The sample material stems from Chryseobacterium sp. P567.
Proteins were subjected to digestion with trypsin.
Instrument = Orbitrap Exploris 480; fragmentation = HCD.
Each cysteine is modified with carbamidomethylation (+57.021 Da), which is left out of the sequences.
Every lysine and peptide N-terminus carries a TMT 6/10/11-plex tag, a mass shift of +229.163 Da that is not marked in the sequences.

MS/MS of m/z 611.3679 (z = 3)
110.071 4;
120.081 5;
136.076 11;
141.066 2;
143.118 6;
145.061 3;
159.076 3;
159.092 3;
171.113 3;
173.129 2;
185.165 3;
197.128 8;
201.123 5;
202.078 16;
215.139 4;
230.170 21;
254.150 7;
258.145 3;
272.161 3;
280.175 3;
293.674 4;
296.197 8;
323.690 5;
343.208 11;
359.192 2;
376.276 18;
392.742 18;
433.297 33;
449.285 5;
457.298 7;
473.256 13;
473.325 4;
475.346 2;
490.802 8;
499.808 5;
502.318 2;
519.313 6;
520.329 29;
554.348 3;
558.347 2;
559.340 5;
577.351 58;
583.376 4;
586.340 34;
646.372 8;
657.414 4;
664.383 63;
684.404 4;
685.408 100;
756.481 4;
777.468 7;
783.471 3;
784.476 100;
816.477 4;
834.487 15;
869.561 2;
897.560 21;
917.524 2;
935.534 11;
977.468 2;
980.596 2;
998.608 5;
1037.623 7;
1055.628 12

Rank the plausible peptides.
NELVVITGLSGSGK [0.99]

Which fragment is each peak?
internal TG-18 141.066, internal GL-28 143.118, internal SG 145.061, internal TG 159.076, internal GL 171.113, internal LS-28 173.129, internal IT-18 197.128, internal LS 201.123, internal IT 215.139, cleaved tag 230.170, internal ITG-18 254.150, internal GLS 258.145, internal ITG 272.161, y4-18^2 280.175, y5-18^2 323.690, internal TGLS 359.192, y1 376.276, y2 433.297, b2 473.256, y3-18 502.318, y3 520.329, a3 558.347, y4-18 559.340, y4 577.351, b3 586.340, y5-18 646.372, a4 657.414, y5 664.383, b4 685.408, a5 756.481, y6 777.468, b5 784.476, y7-18 816.477, y7 834.487, a6 869.561, b6 897.560, y8-18 917.524, y8 935.534, b7-18 980.596, b7 998.608, b8-18 1037.623, b8 1055.628

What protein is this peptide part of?
UvrABC system protein A (uvrA, A0AAD0YY90, Chryseobacterium indologenes), residues 28 to 41 (shared; other genes: 3).

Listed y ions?
y1, y2, y3, y4, y5, y6, y7 and y8.

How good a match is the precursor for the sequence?
Theoretical m/z = 611.3680, thus error = -0.1 ppm.